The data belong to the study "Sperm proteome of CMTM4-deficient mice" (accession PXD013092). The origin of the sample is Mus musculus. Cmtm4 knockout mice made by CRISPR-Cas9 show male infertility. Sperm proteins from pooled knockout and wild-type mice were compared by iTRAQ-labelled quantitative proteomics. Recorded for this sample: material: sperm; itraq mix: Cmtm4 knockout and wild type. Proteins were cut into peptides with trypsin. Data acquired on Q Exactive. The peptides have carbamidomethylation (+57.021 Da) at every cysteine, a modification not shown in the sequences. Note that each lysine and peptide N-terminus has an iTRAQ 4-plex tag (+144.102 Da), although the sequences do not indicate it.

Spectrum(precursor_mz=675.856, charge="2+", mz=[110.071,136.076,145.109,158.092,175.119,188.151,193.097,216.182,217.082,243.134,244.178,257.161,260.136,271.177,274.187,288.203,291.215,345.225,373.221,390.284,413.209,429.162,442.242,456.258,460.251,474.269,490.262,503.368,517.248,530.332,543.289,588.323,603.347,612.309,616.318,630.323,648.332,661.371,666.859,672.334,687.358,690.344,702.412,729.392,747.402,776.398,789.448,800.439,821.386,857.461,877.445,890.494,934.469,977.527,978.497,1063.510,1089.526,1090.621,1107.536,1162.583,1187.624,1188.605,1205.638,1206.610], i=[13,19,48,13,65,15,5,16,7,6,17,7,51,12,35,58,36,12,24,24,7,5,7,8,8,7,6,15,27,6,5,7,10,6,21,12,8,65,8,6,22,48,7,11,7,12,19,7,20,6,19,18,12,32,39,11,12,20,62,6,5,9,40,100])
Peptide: VETTDMLELR (near certain, 99%)
PTMs: only the fixed ones
Elemental formula: C54[13C]3H99N14[15N]O20S
Bonds covered: 9 of 9
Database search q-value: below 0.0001
Taxon: Mus musculus
Fragment assignments: 145.109 is tag ion, 158.092 is y1-NH3, 175.119 is y1, 216.182 is a1, 217.082 is internal-TD, 243.134 is internal-LE, 244.178 is b1, 271.177 is y2-NH3, 288.203 is y2, 345.225 is a2, 373.221 is b2, 456.258 is b3-H2O, 474.269 is b3, 530.332 is y4, 661.371 is y5, 672.334 is b5-H2O, 690.344 is b5, 776.398 is y6, 821.386 is b6, 877.445 is y7, 934.469 is b7, 978.497 is y8, 1063.510 is b8, 1089.526 is y9-H2O, 1107.536 is y9